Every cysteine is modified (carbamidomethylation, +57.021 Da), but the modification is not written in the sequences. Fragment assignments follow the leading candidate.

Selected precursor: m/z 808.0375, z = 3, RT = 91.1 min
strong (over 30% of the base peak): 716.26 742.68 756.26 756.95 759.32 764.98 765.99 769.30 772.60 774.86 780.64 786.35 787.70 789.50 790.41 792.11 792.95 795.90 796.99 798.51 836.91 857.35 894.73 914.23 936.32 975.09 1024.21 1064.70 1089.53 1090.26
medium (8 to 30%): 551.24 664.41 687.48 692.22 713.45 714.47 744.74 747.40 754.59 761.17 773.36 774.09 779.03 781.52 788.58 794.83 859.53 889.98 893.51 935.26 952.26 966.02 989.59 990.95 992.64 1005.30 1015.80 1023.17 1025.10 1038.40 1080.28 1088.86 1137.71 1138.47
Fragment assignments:
mz,ion
551.24,y4
664.41,y5
764.98,b15^2
893.51,y7
936.32,b18^2
975.09,y16^2
1064.70,b20^2
Interpretation: AGAEGSSNVFSMFDQTQIQEFK via the M+1 peak
Confidence in the match: speculative, 35%
Other candidates: AGAEGSSNVFSMFDQ[Deamidated]TQIQEFK (speculative, 35%); AGAEGSSNVFSMFDQTQ[Deamidated]IQEFK (speculative, 15%)
From protein: Myosin regulatory light chain 11 (Myl11, P97457)
Precursor neutral mass: 2421.091 Da (M+1 peak)

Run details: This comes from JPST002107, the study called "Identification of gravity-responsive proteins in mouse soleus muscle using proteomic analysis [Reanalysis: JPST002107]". Species of origin: Mus musculus. Enzymatic digestion was performed using trypsin. Which instrument and fragmentation? LTQ Orbitrap Elite and CID. MS2 resolution: low (0.5 m/z tolerance).